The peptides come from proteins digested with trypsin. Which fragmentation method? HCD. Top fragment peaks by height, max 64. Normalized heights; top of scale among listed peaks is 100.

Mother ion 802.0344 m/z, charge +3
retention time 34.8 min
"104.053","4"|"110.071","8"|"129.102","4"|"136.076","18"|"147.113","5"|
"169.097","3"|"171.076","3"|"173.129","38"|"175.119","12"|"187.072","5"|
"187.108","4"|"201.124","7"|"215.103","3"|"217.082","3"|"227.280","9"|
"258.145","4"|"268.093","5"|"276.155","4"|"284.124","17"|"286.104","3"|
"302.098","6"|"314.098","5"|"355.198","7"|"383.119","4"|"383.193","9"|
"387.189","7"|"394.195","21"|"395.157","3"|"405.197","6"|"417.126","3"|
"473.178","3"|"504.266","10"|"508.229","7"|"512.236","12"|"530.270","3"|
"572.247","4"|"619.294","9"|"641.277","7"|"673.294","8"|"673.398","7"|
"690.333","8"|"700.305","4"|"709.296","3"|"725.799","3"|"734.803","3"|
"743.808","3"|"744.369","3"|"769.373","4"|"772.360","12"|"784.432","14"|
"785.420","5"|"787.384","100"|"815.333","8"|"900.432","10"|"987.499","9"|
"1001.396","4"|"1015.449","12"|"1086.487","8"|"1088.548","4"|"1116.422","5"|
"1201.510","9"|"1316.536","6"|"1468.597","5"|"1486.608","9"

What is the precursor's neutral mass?
First m/z − 1.00728, then × 3: 2403.081 Da.

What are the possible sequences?
SIYGHDVQDADDTSIPADVEEK - confident, 99%

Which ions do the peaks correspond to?
147.113  y1
276.155  y2
405.197  y3
504.266  y4
619.294  y5
690.333  y6
787.384  y7
394.195  y7^2+
987.499  y9
1088.548  y10
201.124  b2
673.294  b6
772.360  b7
1015.449  b9
508.229  b9^2+
1086.487  b10
1201.510  b11
1316.536  b12
709.296  b13^2+
129.102  y1-H2O
258.145  y2-H2O
387.189  y3-H2O
769.373  y7-H2O
1486.608  b14-H2O
743.808  b14-H2O^2+
173.129  a2
744.369  a7
169.097  internal-PA
187.072  internal-DA
187.108  internal-DV-CO
215.103  internal-DV
217.082  internal-DT
284.124  internal-PAD
302.098  internal-DAD
383.193  internal-PADV
417.126  internal-DADD
473.178  internal-YGHD
512.236  internal-PADVE
641.277  internal-PADVEE
110.071  imm. H
136.076  imm. Y

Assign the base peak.
The peak at m/z 787.384 comes from y7, that is, the last 7 residues (PADVEEK), charge 1+.

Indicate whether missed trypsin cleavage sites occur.
No site was missed.